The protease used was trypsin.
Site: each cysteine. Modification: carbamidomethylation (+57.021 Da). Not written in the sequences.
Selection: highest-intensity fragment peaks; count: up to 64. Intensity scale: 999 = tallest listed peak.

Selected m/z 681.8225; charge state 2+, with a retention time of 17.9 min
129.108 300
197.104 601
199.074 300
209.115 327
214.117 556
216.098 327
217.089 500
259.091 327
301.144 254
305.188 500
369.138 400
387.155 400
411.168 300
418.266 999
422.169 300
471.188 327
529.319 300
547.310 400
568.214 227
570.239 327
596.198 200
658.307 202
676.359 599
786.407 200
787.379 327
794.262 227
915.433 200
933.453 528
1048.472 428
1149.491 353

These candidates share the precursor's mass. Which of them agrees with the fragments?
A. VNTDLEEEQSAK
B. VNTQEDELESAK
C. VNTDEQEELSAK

Selected: C, VNTDEQEELSAK.

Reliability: confident, 99%
Fragment annotation: 305.188 -> y3 +SAK, 418.266 -> y4 +L, 547.310 -> y5 +E, 676.359 -> y6 +E, 933.453 -> y8 +EQ, 1048.472 -> y9 +D, 214.117 -> b2 +VN, 786.407 -> y7-H2O, 787.379 -> y7-NH3, 915.433 -> y8-H2O, 216.098 -> internal NT, 259.091 -> internal EE